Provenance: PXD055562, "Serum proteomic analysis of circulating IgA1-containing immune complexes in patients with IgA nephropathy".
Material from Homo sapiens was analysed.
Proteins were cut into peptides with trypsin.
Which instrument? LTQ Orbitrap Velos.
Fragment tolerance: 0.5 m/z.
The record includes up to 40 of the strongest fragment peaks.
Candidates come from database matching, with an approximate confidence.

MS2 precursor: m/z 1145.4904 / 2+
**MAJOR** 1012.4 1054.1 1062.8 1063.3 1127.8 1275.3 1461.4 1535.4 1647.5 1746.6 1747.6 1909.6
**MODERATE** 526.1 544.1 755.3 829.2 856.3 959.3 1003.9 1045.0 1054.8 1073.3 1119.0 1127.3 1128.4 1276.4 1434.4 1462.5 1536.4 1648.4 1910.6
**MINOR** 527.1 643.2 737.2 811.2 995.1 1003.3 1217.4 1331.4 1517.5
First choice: SHSTQTLTCNSDGEWVYNTF 0.99
Modified residues: none
Theoretical neutral mass: 2288.9644 Da
Intensity explained: 70%
Backbone bonds with an ion: 11 of 19
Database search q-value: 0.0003
Source protein: C4b-binding protein alpha chain (C4BPA, P04003)
Protein positions: 88-107
Measured neutral mass: 2288.966 Da
Termini: one end was not made by the enzyme
Peak labels: y4-H2O = 526.1, y4-H2O isotope = 527.1, y4 = 544.1, y5 = 643.2, b7-H2O = 737.2, b7 = 755.3, y6-H2O = 811.2, y6 = 829.2, b8 = 856.3, b9 = 959.3, b18^2 = 1012.4, b19^2 = 1062.8, b10 = 1073.3, y10 = 1217.4, b12 = 1275.3, b12 isotope = 1276.4, y11 = 1331.4, y12 = 1434.4, b14 = 1461.4, b14 isotope = 1462.5, y13-H2O = 1517.5, y13 = 1535.4, y13 isotope = 1536.4, b15 = 1647.5, b16 = 1746.6, b16 isotope = 1747.6, b17 = 1909.6, b17 isotope = 1910.6